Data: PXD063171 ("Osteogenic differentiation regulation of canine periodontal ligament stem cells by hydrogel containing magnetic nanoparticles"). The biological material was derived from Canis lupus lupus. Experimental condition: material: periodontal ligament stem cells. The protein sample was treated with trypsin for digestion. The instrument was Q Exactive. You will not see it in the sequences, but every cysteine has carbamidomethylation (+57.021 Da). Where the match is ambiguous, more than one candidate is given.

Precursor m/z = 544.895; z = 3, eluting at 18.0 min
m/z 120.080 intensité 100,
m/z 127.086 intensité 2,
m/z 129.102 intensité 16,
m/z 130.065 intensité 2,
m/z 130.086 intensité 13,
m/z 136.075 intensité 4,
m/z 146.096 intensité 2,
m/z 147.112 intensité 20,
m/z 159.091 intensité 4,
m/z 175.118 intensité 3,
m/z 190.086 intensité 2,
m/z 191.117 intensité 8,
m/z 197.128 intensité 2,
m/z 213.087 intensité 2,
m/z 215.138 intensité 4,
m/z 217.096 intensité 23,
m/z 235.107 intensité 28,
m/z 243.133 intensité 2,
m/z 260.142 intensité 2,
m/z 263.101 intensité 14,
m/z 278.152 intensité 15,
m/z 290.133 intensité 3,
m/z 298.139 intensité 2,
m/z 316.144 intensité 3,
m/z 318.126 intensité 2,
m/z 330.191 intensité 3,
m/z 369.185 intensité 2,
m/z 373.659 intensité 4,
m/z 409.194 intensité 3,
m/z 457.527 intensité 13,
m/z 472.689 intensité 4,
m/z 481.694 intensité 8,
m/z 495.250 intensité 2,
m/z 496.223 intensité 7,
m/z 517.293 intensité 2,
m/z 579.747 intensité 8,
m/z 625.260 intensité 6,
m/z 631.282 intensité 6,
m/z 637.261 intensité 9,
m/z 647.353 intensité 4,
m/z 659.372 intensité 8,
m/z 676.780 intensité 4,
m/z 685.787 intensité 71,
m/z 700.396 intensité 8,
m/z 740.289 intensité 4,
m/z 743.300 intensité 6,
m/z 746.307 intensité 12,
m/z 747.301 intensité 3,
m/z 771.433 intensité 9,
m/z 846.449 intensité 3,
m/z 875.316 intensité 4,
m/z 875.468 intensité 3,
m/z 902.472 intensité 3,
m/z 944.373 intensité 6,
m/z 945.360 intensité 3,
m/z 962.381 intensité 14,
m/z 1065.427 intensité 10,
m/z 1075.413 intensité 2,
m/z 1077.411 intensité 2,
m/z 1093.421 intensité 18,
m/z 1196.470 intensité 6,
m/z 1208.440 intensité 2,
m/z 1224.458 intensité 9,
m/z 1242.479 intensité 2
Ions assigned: y1 (147.112), y2 (278.152), y3 (409.194), y4 (496.223), y5 (625.260), y6 (740.289), y9^2 (579.747), y10^2 (637.261), y11^2 (685.787), y11^3 (457.527), y12^2 (743.300), b2 (263.101), b5 (631.282), b5^2 (316.144), y1-H2O (129.102), y1-NH3 (130.086), y2-H2O (260.142), y11-H2O^2 (676.780), a2 (235.107), internal-DP (213.087), internal-PDR (369.185), internal-PDRFDD (746.307), immonium F (120.080)
Proposed peptides:
1. FDPDRFDDESMMK	confident
PTMs: none
Intensity explained: 64%
Cleavages seen: 11 of 12
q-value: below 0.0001
Residues whose order the peaks leave open: F6-D7